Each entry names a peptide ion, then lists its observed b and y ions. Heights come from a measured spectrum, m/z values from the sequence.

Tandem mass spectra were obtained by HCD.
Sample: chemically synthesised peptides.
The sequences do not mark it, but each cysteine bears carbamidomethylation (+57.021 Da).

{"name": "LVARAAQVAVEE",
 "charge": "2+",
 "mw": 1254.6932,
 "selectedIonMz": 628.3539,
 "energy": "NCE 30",
 "ions": [[148.060, 16, "y1"], [213.160, 6, "b2"], [277.103, 31, "y2"], [355.719, 25, "b7++"], [376.171, 9, "y3"], [405.253, 57, "b8++"], [440.772, 35, "b9++"], [447.209, 3, "y4"], [490.306, 3, "b10++"], [511.335, 3, "b5"], [582.372, 5, "b6"], [710.431, 33, "b7"], [809.499, 40, "b8"], [880.536, 100, "b9"], [979.605, 84, "b10"], [1043.548, 6, "y10"], [1108.647, 10, "b11"]]}

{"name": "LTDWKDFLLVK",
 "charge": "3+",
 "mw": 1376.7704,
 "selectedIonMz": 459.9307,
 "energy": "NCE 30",
 "ions": [[147.113, 49, "y1"], [215.139, 17, "b2"], [246.181, 32, "y2"], [330.166, 5, "b3"], [359.265, 18, "y3"], [431.773, 8, "y7++"], [472.349, 9, "y4"], [524.813, 68, "y8++"], [582.327, 40, "y9++"], [619.418, 15, "y5"], [632.850, 100, "y10++"], [734.445, 52, "y6"], [759.367, 2, "b6"], [862.540, 43, "y7"], [906.436, 18, "b7"], [1019.520, 16, "b8"], [1048.619, 9, "y8"]]}

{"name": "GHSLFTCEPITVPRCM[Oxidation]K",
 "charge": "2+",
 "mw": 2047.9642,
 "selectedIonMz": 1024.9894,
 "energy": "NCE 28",
 "ions": [[195.088, 34, "b2"], [282.120, 39, "b3"], [395.204, 12, "b4"], [542.272, 37, "b5"], [643.320, 34, "b6"], [707.333, 100, "y5"], [803.350, 11, "b7"], [907.449, 12, "y7"], [927.949, 26, "y15++"], [932.393, 51, "b8"], [1117.586, 74, "y9"], [1142.530, 9, "b10"], [1246.628, 9, "y10"], [1342.646, 30, "b12"], [1507.707, 13, "y12"]]}